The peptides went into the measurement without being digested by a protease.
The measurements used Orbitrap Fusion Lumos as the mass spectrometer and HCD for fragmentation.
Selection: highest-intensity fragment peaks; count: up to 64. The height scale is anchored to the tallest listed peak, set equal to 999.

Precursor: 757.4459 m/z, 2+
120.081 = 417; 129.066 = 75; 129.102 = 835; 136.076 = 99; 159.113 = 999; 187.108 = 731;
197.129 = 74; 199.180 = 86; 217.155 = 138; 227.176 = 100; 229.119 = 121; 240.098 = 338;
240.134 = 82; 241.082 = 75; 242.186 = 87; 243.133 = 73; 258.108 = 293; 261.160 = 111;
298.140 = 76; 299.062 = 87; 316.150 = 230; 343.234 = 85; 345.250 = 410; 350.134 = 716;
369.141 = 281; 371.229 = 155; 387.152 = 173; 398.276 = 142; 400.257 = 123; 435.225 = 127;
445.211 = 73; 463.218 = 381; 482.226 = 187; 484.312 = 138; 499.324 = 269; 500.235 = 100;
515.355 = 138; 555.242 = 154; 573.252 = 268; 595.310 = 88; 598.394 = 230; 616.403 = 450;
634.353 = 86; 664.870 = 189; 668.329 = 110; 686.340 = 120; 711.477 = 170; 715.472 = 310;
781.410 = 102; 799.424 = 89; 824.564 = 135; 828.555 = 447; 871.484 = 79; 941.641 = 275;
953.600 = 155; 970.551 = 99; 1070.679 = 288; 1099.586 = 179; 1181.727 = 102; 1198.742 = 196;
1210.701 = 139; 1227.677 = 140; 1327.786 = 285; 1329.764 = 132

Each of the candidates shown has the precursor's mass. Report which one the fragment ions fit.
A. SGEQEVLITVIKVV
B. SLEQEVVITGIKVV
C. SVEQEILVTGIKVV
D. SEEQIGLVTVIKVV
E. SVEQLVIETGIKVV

C. Matched b and y ions: 2 for A, 6 for B, 15 for C, 2 for D and 9 for E.

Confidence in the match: near certain, 99%
Ions assigned: 159.113 = a2; 187.108 = b2; 199.180 = IL-CO internal; 217.155 = y2; 227.176 = IL internal; 229.119 = VE internal; 240.098 = EQ-H2O internal; 242.186 = IK internal; 243.133 = EI internal; 258.108 = EQ internal; 298.140 = b3-H2O; 316.150 = b3; 345.250 = y3; 369.141 = EQE-H2O internal; 371.229 = LVTG internal; 387.152 = EQE internal; 398.276 = GIKV internal; 400.257 = TGIK internal; 500.235 = EQEI internal; 515.355 = y5; 555.242 = b5-H2O; 573.252 = b5; 598.394 = y6-H2O; 616.403 = y6; 668.329 = b6-H2O; 686.340 = b6; 715.472 = y7; 781.410 = b7-H2O; 799.424 = b7; 828.555 = y8; 941.641 = y9; 1070.679 = y10; 1198.742 = y11; 1327.786 = y12